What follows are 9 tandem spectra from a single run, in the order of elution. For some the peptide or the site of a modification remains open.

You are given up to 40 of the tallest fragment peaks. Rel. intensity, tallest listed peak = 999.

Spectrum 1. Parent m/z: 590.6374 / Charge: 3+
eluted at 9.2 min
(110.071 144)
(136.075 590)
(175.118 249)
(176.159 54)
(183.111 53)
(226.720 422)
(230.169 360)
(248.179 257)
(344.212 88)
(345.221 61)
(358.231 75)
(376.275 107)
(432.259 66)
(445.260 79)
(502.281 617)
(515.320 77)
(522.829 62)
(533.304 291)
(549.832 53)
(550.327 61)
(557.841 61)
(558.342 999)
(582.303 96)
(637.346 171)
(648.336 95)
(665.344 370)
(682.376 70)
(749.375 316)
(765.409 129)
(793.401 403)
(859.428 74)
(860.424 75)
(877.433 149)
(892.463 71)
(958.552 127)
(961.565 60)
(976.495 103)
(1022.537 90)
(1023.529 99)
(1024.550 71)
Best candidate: (+229.16)-QSGYQVQTDTSAVR with an M+1 precursor [near certain]
Calculated monoisotopic mass: 1767.8954 Da
Bond coverage: 12 of 13
Measured neutral mass: 1768.890 Da (M+1 peak)
Identified fragments:
(110.071 144) (?)
(136.075 590) (imm Y)
(175.118 249) (y1+)
(176.159 54) (?)
(183.111 53) (?)
(226.720 422) (?)
(230.169 360) (whole tag)
(248.179 257) (?)
(344.212 88) (?)
(345.221 61) (y3+)
(358.231 75) (b1+)
(376.275 107) (?)
(432.259 66) (y4+)
(445.260 79) (b2+)
(502.281 617) (b3+)
(515.320 77) (?)
(522.829 62) (?)
(533.304 291) (y5+)
(549.832 53) (?)
(550.327 61) (?)
(557.841 61) (?)
(558.342 999) (?)
(582.303 96) (?)
(637.346 171) (a4+)
(648.336 95) (y6+)
(665.344 370) (b4+)
(682.376 70) (?)
(749.375 316) (y7+)
(765.409 129) (a5+)
(793.401 403) (b5+)
(859.428 74) (y8-H2O+)
(860.424 75) (y8-H2O+ 13C)
(877.433 149) (y8+)
(892.463 71) (b6+)
(958.552 127) (?)
(961.565 60) (?)
(976.495 103) (y9+)
(1022.537 90) (?)
(1023.529 99) (?)
(1024.550 71) (?)

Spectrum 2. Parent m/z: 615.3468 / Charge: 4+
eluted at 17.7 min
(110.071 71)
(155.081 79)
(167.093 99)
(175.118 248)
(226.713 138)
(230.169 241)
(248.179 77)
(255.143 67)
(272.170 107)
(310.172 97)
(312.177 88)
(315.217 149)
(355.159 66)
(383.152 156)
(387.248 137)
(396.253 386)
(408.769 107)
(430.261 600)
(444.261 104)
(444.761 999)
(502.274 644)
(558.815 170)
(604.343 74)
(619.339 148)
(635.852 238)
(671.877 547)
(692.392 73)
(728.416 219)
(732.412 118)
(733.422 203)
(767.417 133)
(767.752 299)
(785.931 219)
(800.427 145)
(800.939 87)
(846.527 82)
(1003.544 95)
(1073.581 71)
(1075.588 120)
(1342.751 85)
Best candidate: (+229.16)-K(+229.16)GEN(+0.98)DLPGLTDTEK(+229.16)PR [near certain]
Calculated monoisotopic mass: 2457.3684 Da
Bond coverage: 10 of 15
Measured neutral mass: 2457.358 Da
Identified fragments:
(110.071 71) (?)
(155.081 79) (internal PG)
(167.093 99) (?)
(175.118 248) (y1+)
(226.713 138) (?)
(230.169 241) (whole tag)
(248.179 77) (?)
(255.143 67) (y2-NH3+)
(272.170 107) (y2+)
(310.172 97) (?)
(312.177 88) (?)
(315.217 149) (y3++)
(355.159 66) (?)
(383.152 156) (?)
(387.248 137) (b3++)
(396.253 386) (?)
(408.769 107) (?)
(430.261 600) (y5++)
(444.261 104) (?)
(444.761 999) (b4++)
(502.274 644) (b5++)
(558.815 170) (b6++)
(604.343 74) (?)
(619.339 148) (?)
(635.852 238) (b8++)
(671.877 547) (y10++)
(692.392 73) (b9++)
(728.416 219) (y11++)
(732.412 118) (?)
(733.422 203) (?)
(767.417 133) (?)
(767.752 299) (?)
(785.931 219) (y12++)
(800.427 145) (b11++)
(800.939 87) (b11++ 13C)
(846.527 82) (?)
(1003.544 95) (b5+)
(1073.581 71) (?)
(1075.588 120) (y7+)
(1342.751 85) (y10+)

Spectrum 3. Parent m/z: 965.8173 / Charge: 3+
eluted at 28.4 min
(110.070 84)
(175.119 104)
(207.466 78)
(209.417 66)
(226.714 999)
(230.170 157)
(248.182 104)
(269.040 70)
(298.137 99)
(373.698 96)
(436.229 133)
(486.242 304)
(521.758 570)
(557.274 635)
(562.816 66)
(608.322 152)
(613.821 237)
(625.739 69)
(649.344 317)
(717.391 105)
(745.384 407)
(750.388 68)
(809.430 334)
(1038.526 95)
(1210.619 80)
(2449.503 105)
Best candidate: (+229.16)-YNTHPEAALAIQM(+15.99)GNTQPYLFNR with an M+1 precursor [very likely]
Calculated monoisotopic mass: 2893.4384 Da
Bond coverage: 11 of 22
Measured neutral mass: 2894.430 Da (M+1 peak)
Identified fragments:
(110.070 84) (imm H)
(175.119 104) (y1+)
(207.466 78) (?)
(209.417 66) (?)
(226.714 999) (?)
(230.170 157) (whole tag)
(248.182 104) (?)
(269.040 70) (?)
(298.137 99) (internal PEA)
(373.698 96) (?)
(436.229 133) (y3+)
(486.242 304) (b6++)
(521.758 570) (b7++)
(557.274 635) (b8++)
(562.816 66) (?)
(608.322 152) (b3+)
(613.821 237) (b9++)
(625.739 69) (?)
(649.344 317) (b10++)
(717.391 105) (a4+)
(745.384 407) (b4+)
(750.388 68) (?)
(809.430 334) (y6+)
(1038.526 95) (y8+)
(1210.619 80) (?)
(2449.503 105) (?)

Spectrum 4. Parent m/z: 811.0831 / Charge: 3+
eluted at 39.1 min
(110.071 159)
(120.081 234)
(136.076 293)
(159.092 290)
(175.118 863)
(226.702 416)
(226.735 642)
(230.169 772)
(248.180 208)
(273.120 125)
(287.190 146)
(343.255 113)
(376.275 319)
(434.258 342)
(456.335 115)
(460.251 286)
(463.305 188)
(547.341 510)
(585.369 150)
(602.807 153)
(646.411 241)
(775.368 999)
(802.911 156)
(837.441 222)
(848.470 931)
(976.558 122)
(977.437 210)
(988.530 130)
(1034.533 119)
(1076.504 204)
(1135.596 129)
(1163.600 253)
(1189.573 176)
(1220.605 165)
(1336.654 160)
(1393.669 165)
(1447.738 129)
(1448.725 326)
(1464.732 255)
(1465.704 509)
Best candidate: (+229.16)-LLEM(+15.99)QQFGDTSVGMWSK(+229.16) [near certain]
Calculated monoisotopic mass: 2430.2329 Da
Bond coverage: 8 of 16
Measured neutral mass: 2430.227 Da
Identified fragments:
(110.071 159) (?)
(120.081 234) (imm F)
(136.076 293) (?)
(159.092 290) (imm W)
(175.118 863) (?)
(226.702 416) (?)
(226.735 642) (?)
(230.169 772) (whole tag)
(248.180 208) (?)
(273.120 125) (?)
(287.190 146) (?)
(343.255 113) (b1+)
(376.275 319) (y1+)
(434.258 342) (?)
(456.335 115) (b2+)
(460.251 286) (y6-NH3++)
(463.305 188) (y2+)
(547.341 510) (?)
(585.369 150) (b3+)
(602.807 153) (?)
(646.411 241) (?)
(775.368 999) (?)
(802.911 156) (?)
(837.441 222) (y5+)
(848.470 931) (?)
(976.558 122) (?)
(977.437 210) (?)
(988.530 130) (b6+)
(1034.533 119) (?)
(1076.504 204) (?)
(1135.596 129) (b7+)
(1163.600 253) (?)
(1189.573 176) (?)
(1220.605 165) (?)
(1336.654 160) (?)
(1393.669 165) (?)
(1447.738 129) (?)
(1448.725 326) (?)
(1464.732 255) (?)
(1465.704 509) (?)

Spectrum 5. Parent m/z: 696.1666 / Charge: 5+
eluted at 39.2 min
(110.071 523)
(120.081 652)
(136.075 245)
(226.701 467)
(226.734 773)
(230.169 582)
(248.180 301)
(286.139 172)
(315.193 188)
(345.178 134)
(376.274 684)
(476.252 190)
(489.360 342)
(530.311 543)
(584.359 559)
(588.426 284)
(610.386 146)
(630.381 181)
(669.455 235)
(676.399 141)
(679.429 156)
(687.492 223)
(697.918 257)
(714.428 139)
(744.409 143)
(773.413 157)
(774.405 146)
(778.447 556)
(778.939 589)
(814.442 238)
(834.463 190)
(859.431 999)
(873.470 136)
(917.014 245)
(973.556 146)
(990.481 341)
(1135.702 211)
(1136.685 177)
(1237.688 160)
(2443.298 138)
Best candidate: (+229.16)-SNVVDDMVASN(+0.98)GILFEPGEHPDHVVVIK(+229.16) [likely]; or (+229.16)-SNVVDDMVASNGILFEPGEHPDHVVVIK(+229.16) with an M+1 precursor [long shot]
The 1 Da shift has two readings: isotope or deamidation.
Measured neutral mass: 3475.797 Da
Identified fragments for the first candidate:
(110.071 523) (imm H)
(120.081 652) (imm F)
(136.075 245) (?)
(226.701 467) (?)
(226.734 773) (?)
(230.169 582) (whole tag)
(248.180 301) (?)
(286.139 172) (internal N(+0.98)GI)
(315.193 188) (?)
(345.178 134) (?)
(376.274 684) (y1+)
(476.252 190) (?)
(489.360 342) (y2+)
(530.311 543) (b3+)
(584.359 559) (?)
(588.426 284) (y3+)
(610.386 146) (?)
(630.381 181) (?)
(669.455 235) (?)
(676.399 141) (?)
(679.429 156) (?)
(687.492 223) (y4+)
(697.918 257) (?)
(714.428 139) (?)
(744.409 143) (b5+)
(773.413 157) (?)
(774.405 146) (?)
(778.447 556) (y12++)
(778.939 589) (y12++ 13C)
(814.442 238) (?)
(834.463 190) (y13-NH3++)
(859.431 999) (b6+)
(873.470 136) (y22+++)
(917.014 245) (?)
(973.556 146) (?)
(990.481 341) (b7+)
(1135.702 211) (y8+)
(1136.685 177) (?)
(1237.688 160) (?)
(2443.298 138) (?)

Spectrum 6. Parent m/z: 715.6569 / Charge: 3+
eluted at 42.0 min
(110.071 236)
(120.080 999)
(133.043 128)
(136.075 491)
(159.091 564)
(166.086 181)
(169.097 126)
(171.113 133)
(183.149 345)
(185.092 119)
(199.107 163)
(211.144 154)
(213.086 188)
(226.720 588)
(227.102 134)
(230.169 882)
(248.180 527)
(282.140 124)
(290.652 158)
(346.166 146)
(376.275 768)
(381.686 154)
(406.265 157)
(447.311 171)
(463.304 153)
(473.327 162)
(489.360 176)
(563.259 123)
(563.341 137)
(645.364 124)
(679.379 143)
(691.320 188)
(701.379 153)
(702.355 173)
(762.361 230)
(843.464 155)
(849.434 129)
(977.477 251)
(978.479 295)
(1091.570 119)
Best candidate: (+229.16)-DAM(+15.99)QAQC(+57.02)VYPDWPTAF [likely]
Measured neutral mass: 2143.949 Da
Identified fragments:
(110.071 236) (?)
(120.080 999) (imm F)
(133.043 128) (imm C(cam))
(136.075 491) (imm Y)
(159.091 564) (imm W)
(166.086 181) (y1+)
(169.097 126) (?)
(171.113 133) (?)
(183.149 345) (?)
(185.092 119) (?)
(199.107 163) (?)
(211.144 154) (?)
(213.086 188) (?)
(226.720 588) (?)
(227.102 134) (?)
(230.169 882) (whole tag)
(248.180 527) (?)
(282.140 124) (?)
(290.652 158) (?)
(346.166 146) (?)
(376.275 768) (?)
(381.686 154) (?)
(406.265 157) (?)
(447.311 171) (?)
(463.304 153) (?)
(473.327 162) (?)
(489.360 176) (?)
(563.259 123) (b3+)
(563.341 137) (?)
(645.364 124) (?)
(679.379 143) (?)
(691.320 188) (b4+)
(701.379 153) (?)
(702.355 173) (?)
(762.361 230) (b5+)
(843.464 155) (?)
(849.434 129) (?)
(977.477 251) (?)
(978.479 295) (?)
(1091.570 119) (?)

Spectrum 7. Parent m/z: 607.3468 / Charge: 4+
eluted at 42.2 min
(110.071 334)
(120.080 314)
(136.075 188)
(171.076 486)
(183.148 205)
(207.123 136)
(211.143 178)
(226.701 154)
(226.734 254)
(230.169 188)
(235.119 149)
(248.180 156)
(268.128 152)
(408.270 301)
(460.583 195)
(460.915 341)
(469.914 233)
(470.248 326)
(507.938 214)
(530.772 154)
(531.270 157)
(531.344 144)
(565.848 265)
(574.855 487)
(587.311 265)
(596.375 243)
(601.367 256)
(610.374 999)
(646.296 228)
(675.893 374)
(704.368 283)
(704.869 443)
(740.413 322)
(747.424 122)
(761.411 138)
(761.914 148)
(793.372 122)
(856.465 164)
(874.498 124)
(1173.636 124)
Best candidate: (+229.16)-LEDHQAHLPHLILPLLAPST(-18.01) [long shot]; or (+229.16)-LEDHQAHLPHLILPLLAPS(-18.01)T [long shot]
Too few site-determining ions to place the modification firmly.
Measured neutral mass: 2425.358 Da
Identified fragments for the first candidate:
(110.071 334) (imm H)
(120.080 314) (?)
(136.075 188) (?)
(171.076 486) (y2-H2O+)
(183.148 205) (?)
(207.123 136) (?)
(211.143 178) (?)
(226.701 154) (?)
(226.734 254) (?)
(230.169 188) (whole tag)
(235.119 149) (?)
(248.180 156) (?)
(268.128 152) (y3-H2O+)
(408.270 301) (?)
(460.583 195) (?)
(460.915 341) (?)
(469.914 233) (b10+++)
(470.248 326) (y5+)
(507.938 214) (?)
(530.772 154) (b7++)
(531.270 157) (b7++ 13C)
(531.344 144) (?)
(565.848 265) (?)
(574.855 487) (?)
(587.311 265) (b3+)
(596.375 243) (?)
(601.367 256) (?)
(610.374 999) (?)
(646.296 228) (?)
(675.893 374) (?)
(704.368 283) (b10++)
(704.869 443) (b10++ 13C)
(740.413 322) (?)
(747.424 122) (?)
(761.411 138) (?)
(761.914 148) (?)
(793.372 122) (?)
(856.465 164) (?)
(874.498 124) (?)
(1173.636 124) (b8+)

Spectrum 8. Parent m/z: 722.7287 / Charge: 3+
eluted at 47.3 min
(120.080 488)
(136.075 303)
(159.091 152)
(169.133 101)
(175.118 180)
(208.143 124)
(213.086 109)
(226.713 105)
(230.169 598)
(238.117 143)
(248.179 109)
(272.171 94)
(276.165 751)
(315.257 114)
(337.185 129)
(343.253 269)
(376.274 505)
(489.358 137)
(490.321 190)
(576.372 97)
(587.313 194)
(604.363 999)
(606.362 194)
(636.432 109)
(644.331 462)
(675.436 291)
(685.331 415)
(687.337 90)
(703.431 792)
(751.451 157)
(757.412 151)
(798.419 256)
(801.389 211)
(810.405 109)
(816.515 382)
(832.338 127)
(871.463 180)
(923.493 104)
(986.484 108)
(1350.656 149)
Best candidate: (+229.16)-IFNVLGE(-18.01)PVDNLGPVDTR [likely]; or (+229.16)-IFNVLGEPVD(-18.01)NLGPVDTR [long shot]
Too few site-determining ions to place the modification firmly.
From protein: ATP synthase subunit beta, chloroplastic (atpB, P19366)
Measured neutral mass: 2165.164 Da
Identified fragments for the first candidate:
(120.080 488) (imm F)
(136.075 303) (?)
(159.091 152) (?)
(169.133 101) (?)
(175.118 180) (y1+)
(208.143 124) (?)
(213.086 109) (?)
(226.713 105) (?)
(230.169 598) (whole tag)
(238.117 143) (?)
(248.179 109) (?)
(272.171 94) (?)
(276.165 751) (y2+)
(315.257 114) (a1+)
(337.185 129) (?)
(343.253 269) (b1+)
(376.274 505) (?)
(489.358 137) (?)
(490.321 190) (b2+)
(576.372 97) (a3+)
(587.313 194) (y5+)
(604.363 999) (b3+)
(606.362 194) (?)
(636.432 109) (?)
(644.331 462) (y6+)
(675.436 291) (a4+)
(685.331 415) (?)
(687.337 90) (?)
(703.431 792) (b4+)
(751.451 157) (?)
(757.412 151) (y7+)
(798.419 256) (?)
(801.389 211) (?)
(810.405 109) (?)
(816.515 382) (b5+)
(832.338 127) (?)
(871.463 180) (y8+)
(923.493 104) (?)
(986.484 108) (y9+)
(1350.656 149) (y13+)

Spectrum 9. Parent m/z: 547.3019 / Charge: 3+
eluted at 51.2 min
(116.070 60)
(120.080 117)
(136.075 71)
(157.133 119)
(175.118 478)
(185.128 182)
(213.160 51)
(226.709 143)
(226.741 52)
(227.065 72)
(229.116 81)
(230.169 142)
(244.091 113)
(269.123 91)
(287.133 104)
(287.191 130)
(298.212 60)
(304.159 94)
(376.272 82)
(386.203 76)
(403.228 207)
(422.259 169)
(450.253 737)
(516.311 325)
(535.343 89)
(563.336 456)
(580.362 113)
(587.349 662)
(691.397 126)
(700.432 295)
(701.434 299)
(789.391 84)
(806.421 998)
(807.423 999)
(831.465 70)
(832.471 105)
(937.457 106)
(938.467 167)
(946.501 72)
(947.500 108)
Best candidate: (+229.16)-GYLQDMLALVER with an M+3 precursor [near certain]
Calculated monoisotopic mass: 1635.8857 Da
Bond coverage: 11 of 11
From protein: Cytochrome b-c1 complex subunit 7-1, mitochondrial (QCR7-1, Q9SUU5)
Measured neutral mass: 1638.884 Da (M+3 peak)
Identified fragments:
(116.070 60) (?)
(120.080 117) (?)
(136.075 71) (imm Y)
(157.133 119) (internal LA-CO)
(175.118 478) (y1+)
(185.128 182) (internal LA)
(213.160 51) (internal LV)
(226.709 143) (?)
(226.741 52) (?)
(227.065 72) (?)
(229.116 81) (internal VE)
(230.169 142) (whole tag)
(244.091 113) (internal QD)
(269.123 91) (?)
(287.133 104) (y2-NH3+)
(287.191 130) (b1+)
(298.212 60) (internal LAL)
(304.159 94) (y2+)
(376.272 82) (?)
(386.203 76) (y3-NH3+)
(403.228 207) (y3+)
(422.259 169) (a2+)
(450.253 737) (b2+)
(516.311 325) (y4+)
(535.343 89) (a3+)
(563.336 456) (b3+)
(580.362 113) (?)
(587.349 662) (y5+)
(691.397 126) (b4+)
(700.432 295) (y6+)
(701.434 299) (y6+ 13C)
(789.391 84) (b5-NH3+)
(806.421 998) (b5+)
(807.423 999) (b5+ 13C)
(831.465 70) (y7+)
(832.471 105) (y7+ 13C)
(937.457 106) (b6+)
(938.467 167) (b6+ 13C)
(946.501 72) (y8+)
(947.500 108) (y8+ 13C)

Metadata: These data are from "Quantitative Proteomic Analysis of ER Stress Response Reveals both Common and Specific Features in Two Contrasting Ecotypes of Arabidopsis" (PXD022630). This one is from Arabidopsis thaliana. Recorded for this sample: material: whole seedlings. Protease: trypsin. How were the spectra acquired? On Q Exactive, using HCD.